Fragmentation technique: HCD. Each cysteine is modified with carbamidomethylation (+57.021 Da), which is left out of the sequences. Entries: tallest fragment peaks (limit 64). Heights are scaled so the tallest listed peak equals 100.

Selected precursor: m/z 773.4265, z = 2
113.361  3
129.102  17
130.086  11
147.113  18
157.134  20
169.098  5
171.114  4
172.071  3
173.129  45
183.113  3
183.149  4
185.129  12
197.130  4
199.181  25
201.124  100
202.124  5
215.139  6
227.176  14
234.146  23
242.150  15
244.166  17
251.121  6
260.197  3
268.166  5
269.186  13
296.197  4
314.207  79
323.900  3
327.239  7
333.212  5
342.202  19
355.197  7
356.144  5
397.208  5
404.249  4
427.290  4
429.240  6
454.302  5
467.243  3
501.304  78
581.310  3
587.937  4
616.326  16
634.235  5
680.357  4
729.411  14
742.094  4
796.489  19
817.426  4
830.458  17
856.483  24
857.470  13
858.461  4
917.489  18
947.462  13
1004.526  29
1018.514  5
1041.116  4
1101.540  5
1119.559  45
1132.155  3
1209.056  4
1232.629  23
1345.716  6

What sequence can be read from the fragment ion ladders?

For precursor m/z 773.4265 and charge 2+: neutral mass 1544.838 Da.

y series | from C-terminus | start H2O + H+ (19.018):
y1 147.113: +128.095 = K
y2 234.146: +87.033 = S
y3 333.212: +99.066 = V
y4 404.249: +71.037 = A
y5 501.304: +97.055 = P
y6 616.326: +115.022 = D
y7 729.411: +113.085 = L/I
y8 830.458: +101.047 = T
y9 917.489: +87.031 = S
y10 1004.526: +87.037 = S
y11 1119.559: +115.033 = D
y12 1232.629: +113.070 = L/I
y13 1345.716: +113.087 = L/I
MH+ - last y ion: 200.13 = a mass that would fit L/I + S, or T + V

b-ion series, N-terminus onward, starting at 1.007 (a proton):
b2 201.124: +200.117 = a mass that would fit L/I + S, or T + V
b3 314.207: +113.083 = L/I
b4 427.290: +113.083 = L/I
b? 817.426: +390.136 = residues not identified by this step

Together the steps give <gap 200.117>LLDSSTLDPAVSK, with each open stretch written as its mass. Each L may be isoleucine.

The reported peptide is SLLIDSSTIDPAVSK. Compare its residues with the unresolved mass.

200.117 Da is SL, whose residues add up to 200.116.
Its calculated mass is 1544.830 Da, and the precursor gives 1544.838.

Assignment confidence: 0.99
Assignments: 147.113 (y(1) +K), 234.146 (y(2) +S), 333.212 (y(3) +V), 404.249 (y(4) +A), 501.304 (y(5) +P), 616.326 (y(6) +D), 729.411 (y(7) +I), 830.458 (y(8) +T), 917.489 (y(9) +S), 1004.526 (y(10) +S), 1119.559 (y(11) +D), 1232.629 (y(12) +I), 1345.716 (y(13) +L), 201.124 (b(2) +SL), 314.207 (b(3) +L), 427.290 (b(4) +I), 817.426 (b(8)), 129.102 (y(1)-H2O), 130.086 (y(1)-NH3), 1101.540 (y(11)-H2O), 183.113 (b(2)-H2O), 296.197 (b(3)-H2O), 173.129 (a(2)), 169.098 (internal PA), 171.114 (internal AV), 197.130 (internal TI-H2O), 199.181 (internal LL-CO), 215.139 (internal TI), 227.176 (internal LL), 268.166 (internal PAV), 342.202 (internal LID), 355.197 (internal PAVS), 397.208 (internal IDPA)